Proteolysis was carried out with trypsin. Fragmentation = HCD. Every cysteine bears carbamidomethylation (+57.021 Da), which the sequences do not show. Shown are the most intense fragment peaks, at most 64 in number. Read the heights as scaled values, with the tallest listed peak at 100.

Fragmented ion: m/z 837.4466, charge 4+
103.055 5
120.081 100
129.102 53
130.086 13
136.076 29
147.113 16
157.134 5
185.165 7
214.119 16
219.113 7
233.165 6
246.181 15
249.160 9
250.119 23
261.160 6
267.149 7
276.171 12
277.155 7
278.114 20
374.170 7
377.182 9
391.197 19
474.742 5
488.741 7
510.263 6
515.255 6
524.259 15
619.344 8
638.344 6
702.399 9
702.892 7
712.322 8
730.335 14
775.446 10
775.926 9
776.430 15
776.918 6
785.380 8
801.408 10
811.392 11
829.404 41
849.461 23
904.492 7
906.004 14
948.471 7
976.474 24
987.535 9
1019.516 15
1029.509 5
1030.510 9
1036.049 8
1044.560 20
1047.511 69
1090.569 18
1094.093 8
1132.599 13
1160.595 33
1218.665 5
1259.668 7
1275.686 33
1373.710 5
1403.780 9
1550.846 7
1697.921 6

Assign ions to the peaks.
ion	m/z
y1 +K	147.113
y2 +V	246.181
y5 +PFE	619.344
y6 +R	775.446
y7 +E	904.492
y8 +W	1090.569
y9 +K	1218.665
y10 +G	1275.686
y10(2+)	638.344
y11 +K	1403.780
y11(2+)	702.399
y12 +F	1550.846
y12(2+)	775.926
y13 +F	1697.921
y13(2+)	849.461
y14(2+) +I	906.004
y15(2+) +Y	987.535
y16(2+) +N	1044.560
y17(2+) +V	1094.093
y25(4+)	776.918
b6	730.335
b7 +V	829.404
b8 +F	976.474
b8(2+)	488.741
b9 +A	1047.511
b9(2+)	524.259
b10 +L	1160.595
b11 +V	1259.668
b12 +N	1373.710
y1-H2O	129.102
y1-NH3	130.086
y16-NH3(2+)	1036.049
b6-H2O	712.322
b7-H2O	811.392
b9-H2O	1029.509
b9-H2O(2+)	515.255
a7	801.408
a9	1019.516
a10	1132.599
int VN	214.119
int FA	219.113
int IF-CO	233.165
int YI-CO	249.160
int NY-CO	250.119
int IF	261.160
int FK	276.171
int YI	277.155
int NY	278.114
int PFE	374.170
int VNY	377.182
int NYI	391.197
imm(F)	120.081
imm(Y)	136.076
y12(2+) isotope	776.430

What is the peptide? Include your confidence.
ELDRDTVFALVNYIFFKGKWERPFEVK
Estimated probability: 99%
Next best: n/a